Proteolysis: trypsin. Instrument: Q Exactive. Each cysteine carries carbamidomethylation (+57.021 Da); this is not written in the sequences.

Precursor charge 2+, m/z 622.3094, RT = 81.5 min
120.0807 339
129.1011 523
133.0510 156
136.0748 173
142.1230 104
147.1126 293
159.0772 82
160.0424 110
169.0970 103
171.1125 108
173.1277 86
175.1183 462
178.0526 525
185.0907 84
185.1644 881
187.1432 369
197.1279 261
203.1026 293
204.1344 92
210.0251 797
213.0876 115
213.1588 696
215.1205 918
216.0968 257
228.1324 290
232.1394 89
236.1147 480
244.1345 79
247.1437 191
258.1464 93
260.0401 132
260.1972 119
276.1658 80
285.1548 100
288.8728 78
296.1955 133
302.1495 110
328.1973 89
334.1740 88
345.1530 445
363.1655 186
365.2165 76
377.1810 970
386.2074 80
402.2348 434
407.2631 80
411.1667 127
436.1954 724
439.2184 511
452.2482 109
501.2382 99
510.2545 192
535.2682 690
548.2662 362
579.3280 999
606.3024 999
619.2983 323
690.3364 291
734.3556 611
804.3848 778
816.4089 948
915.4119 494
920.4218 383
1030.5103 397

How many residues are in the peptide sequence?
Its length is 11 residues.

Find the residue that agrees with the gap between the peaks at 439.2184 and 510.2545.
The two peaks differ by 71.0361; this matches alanine (A), residue mass 71.0371.

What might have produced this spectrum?
* [Gln->pyro-Glu]-QIVDAQAVCTR 0.99

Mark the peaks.
175.1183 -> y(1); 197.1279 -> a(2); 276.1658 -> y(2); 296.1955 -> a(3); 436.1954 -> y(3); 439.2184 -> b(4); 510.2545 -> b(5); 535.2682 -> y(4); 606.3024 -> y(5); 734.3556 -> y(6); 920.4218 -> y(8)

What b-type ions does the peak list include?
b4 and b5.

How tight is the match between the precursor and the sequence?
The m/z should be 622.3086 in theory, so the error is +1.3 ppm.

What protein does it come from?
Protein PML (PML, P29590), residues 121 to 131.